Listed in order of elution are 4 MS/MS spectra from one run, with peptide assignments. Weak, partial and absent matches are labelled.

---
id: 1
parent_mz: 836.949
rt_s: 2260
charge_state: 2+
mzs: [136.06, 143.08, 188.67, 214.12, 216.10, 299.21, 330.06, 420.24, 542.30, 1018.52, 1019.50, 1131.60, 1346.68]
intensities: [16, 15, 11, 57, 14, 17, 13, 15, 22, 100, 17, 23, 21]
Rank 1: AAAISQIGDGQIQATTK
Reliability: probable
What each peak is: 420.24: y4, 1018.52: y10, 1131.60: y11, 1346.68: y13, 143.08: b2, 214.12: b3, 542.30: b6, 216.10: internal-SQ

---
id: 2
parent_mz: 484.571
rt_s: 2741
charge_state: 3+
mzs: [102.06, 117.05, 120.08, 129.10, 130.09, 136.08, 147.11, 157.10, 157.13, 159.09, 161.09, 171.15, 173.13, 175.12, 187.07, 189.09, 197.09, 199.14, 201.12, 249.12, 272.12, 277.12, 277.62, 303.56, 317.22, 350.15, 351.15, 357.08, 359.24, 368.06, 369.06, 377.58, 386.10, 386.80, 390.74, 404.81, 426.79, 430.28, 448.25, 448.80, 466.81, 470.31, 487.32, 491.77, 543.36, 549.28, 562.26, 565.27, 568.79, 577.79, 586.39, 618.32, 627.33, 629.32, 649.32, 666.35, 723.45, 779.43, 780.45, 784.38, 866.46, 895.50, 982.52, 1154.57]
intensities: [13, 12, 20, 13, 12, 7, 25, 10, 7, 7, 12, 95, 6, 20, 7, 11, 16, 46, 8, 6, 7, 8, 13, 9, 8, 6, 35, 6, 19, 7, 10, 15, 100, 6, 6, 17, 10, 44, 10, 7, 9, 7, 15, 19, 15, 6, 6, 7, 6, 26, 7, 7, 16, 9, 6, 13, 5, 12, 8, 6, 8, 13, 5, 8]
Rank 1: FETDTEGEIAAIR
Reliability: probable
What each peak is: 175.12: y1, 359.24: y3, 430.28: y4, 543.36: y5, 277.12: b2, 249.12: a2, 102.06: immonium E, 120.08: immonium F

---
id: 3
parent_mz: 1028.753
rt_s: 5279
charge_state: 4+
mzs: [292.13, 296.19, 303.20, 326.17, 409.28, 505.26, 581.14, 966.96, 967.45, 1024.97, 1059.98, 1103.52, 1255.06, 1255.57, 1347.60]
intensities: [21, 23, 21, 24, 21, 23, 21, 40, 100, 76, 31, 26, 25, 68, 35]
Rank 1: LLSILDQTIDTYQVNEFADPIDFIEDEPKEDSDGVK
Reliability: possible
What each peak is: 303.20: y3, 505.26: y5, 1103.52: y10, 1347.60: y12, 966.96: y17(2+), 1059.98: y19(2+), 1255.06: y22(2+), 296.19: b3-H2O, 409.28: b4-H2O, 292.13: internal-YQ, 326.17: internal-DPI, 1255.57: y22(2+)+i

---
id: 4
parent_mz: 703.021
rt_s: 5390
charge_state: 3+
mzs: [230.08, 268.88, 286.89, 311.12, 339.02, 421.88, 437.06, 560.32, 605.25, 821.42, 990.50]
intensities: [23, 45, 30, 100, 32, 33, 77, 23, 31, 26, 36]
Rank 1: DNVDFILSNVDLAMANSLR
Reliability: possible
What each peak is: 560.32: y5, 990.50: y9, 230.08: b2

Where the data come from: Sample: Saccharomyces cerevisiae. The study tests whether N-terminal acetyltransferases NatA, NatB and NatC bind translating ribosomes that make specific sets of proteins, especially mitochondrial precursors for NatC. Protein A-tagged catalytic subunits (Ard1p, Nat3p, Mak3p) were immunoprecipitated by selective translating ribosome affinity purification, with an untagged strain as control. Co-purified proteins were identified by label-free LC-MS/MS in two independent experiments. Sample details: strain: BY4741; material: cells; genotype: ARD1-protein A tagged; treatment: bait Ard1p (NatA); extract: IgG affinity purification of translating ribosomes (sel-TRAP). Peptides were generated by digestion with trypsin. Fragment spectra were generated by HCD and measured on Q Exactive.